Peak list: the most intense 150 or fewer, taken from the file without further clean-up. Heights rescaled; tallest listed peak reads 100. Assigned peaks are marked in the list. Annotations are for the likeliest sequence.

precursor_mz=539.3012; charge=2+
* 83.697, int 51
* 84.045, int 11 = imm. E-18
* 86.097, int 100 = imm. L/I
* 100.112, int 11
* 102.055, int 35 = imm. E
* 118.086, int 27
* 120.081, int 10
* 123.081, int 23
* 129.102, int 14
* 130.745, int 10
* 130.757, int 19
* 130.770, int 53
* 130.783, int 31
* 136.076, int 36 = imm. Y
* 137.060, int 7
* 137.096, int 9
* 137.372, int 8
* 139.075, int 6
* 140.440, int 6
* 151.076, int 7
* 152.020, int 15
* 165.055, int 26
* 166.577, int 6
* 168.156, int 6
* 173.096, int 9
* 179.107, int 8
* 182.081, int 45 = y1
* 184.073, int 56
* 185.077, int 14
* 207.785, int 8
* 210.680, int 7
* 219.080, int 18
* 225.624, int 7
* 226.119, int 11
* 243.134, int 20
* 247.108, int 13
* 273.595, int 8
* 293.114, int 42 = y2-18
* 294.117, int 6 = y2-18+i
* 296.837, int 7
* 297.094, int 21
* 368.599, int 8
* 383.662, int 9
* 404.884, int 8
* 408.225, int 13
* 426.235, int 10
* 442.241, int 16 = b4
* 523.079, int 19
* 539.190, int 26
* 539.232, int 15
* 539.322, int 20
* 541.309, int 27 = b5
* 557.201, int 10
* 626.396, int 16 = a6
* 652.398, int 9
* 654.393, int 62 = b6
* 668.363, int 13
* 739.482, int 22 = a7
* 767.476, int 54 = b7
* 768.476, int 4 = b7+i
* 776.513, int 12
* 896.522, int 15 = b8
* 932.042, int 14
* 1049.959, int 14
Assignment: RGLDVLLEY - very high, 99%
PTMs: none; Elemental formula: C49H80N12O15; Precursor mass error: +1.1 ppm; Explained intensity: 39%; Neutral mass: 1076.588 Da; Residues the ladder does not order: R1-D4

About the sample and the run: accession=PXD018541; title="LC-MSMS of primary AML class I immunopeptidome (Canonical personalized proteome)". The material is from Homo sapiens. Conditions of this sample: material: leukemic blasts; clinical group: acute myeloid leukemia; extract: MHC class I peptides. Prep note: protease digestion skipped. Data were collected on Q Exactive HF.